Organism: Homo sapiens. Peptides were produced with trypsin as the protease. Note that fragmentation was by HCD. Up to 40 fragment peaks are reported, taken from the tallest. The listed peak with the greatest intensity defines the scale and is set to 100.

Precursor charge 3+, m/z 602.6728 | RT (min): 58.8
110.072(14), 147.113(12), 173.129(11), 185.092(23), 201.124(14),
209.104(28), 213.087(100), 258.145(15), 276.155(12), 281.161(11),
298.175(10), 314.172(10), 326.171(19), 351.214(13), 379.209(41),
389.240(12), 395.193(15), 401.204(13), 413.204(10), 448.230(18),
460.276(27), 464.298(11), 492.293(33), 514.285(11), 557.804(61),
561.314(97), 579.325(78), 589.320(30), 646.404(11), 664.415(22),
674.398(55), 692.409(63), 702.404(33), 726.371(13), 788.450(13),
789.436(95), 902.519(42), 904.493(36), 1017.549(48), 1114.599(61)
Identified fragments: y1 +K 147.113, y2 +Q[Deamidated] 276.155, y3 +L 389.240, y4 +A 460.276, y5 +E 589.320, y6 +L 702.404, y7 +S 789.436, y8 +I 902.519, y9 +D 1017.549, y10 +P 1114.599, y10^2 557.804, b2 +HA 209.104, b4 +GL 379.209, b5 +L 492.293, b6 +S 579.325, b7 +L 692.409, b9 +PD 904.493, y2-H2O 258.145, b6-H2O 561.314, b6-H2O^2 281.161, b7-H2O 674.398, a4 351.214, a5 464.298, a7 664.415, int. LS-CO 173.129, int. PD-CO 185.092, int. LS 201.124, int. PD 213.087, int. SLP 298.175, int. LEA 314.172, int. LPD 326.171, int. SLEA 401.204, int. SLPD 413.204, immonium H 110.072
Leading candidate: HAGLLSLPDISLEALQ[Deamidated]K - 99%
PTMs: deamidation on Q16; Elemental formula: C81H136N20O26; Calculated monoisotopic mass: 1804.9935 Da; Share of listed intensity explained: 94%; Protein: Interferon-inducible GTPase 5 (IRGC, Q6NXR0); Protein positions: 242-258; Organism: Homo sapiens; Observed mass: 1804.997 Da